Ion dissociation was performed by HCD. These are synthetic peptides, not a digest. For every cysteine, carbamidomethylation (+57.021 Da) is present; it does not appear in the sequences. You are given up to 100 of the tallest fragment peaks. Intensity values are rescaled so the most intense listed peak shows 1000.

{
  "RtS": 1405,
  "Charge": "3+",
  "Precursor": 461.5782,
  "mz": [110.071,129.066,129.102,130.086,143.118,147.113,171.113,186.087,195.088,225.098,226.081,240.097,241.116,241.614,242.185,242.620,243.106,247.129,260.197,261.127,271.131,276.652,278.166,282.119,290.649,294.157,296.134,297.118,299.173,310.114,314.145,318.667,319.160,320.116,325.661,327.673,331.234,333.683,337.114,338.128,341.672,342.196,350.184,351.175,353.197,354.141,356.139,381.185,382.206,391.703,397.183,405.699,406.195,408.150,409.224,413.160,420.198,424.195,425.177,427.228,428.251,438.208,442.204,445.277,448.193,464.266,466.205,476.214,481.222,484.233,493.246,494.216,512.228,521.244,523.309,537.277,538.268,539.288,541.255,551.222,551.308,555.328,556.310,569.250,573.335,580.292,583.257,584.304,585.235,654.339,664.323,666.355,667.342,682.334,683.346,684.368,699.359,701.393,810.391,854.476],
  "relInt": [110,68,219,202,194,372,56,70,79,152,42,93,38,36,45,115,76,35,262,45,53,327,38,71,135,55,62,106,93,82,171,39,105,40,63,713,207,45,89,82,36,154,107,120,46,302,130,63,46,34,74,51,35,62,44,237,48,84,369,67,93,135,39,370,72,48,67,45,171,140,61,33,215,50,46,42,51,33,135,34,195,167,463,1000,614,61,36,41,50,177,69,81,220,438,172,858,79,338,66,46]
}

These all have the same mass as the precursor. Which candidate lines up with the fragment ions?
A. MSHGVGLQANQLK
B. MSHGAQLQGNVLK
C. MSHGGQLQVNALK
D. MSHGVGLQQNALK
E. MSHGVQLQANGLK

D; MSHGVGLQQNALK. Counting the matched b and y ions gives 12 for A, 4 for B, 7 for C, 14 for D and 5 for E.

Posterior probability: 99%
Peak annotations: 110.071 (imm(H)); 129.102 (y(1)-18); 130.086 (y(1)-17); 143.118 (int(GL-28)); 147.113 (y(1)); 171.113 (int(GL)); 186.087 (int(NA)); 195.088 (int(HG)); 225.098 (int(SH)); 242.185 (y(2)-18); 243.106 (int(QN)); 260.197 (y(2)); 282.119 (int(SHG)); 294.157 (int(HGV)); 299.173 (int(GLQ)); 314.145 (int(QNA)); 331.234 (y(3)); 338.128 (b(3)-18); 341.672 (b(7)^2); 351.175 (int(HGVG)); 356.139 (b(3)); 381.185 (int(SHGV)); 397.183 (b(8)-17^2); 405.699 (b(8)^2); 413.160 (b(4)); 427.228 (int(GLQQ)); 428.251 (y(4)-17); 442.204 (int(QQNA)); 445.277 (y(4)); 484.233 (a(5)); 494.216 (b(5)-18); 512.228 (b(5)); 541.255 (a(6)); 556.310 (y(5)-17); 569.250 (b(6)); 573.335 (y(5)); 654.339 (a(7)); 664.323 (b(7)-18); 682.334 (b(7)); 684.368 (y(6)-17); 701.393 (y(6)); 810.391 (b(8)); 854.476 (y(8)-17)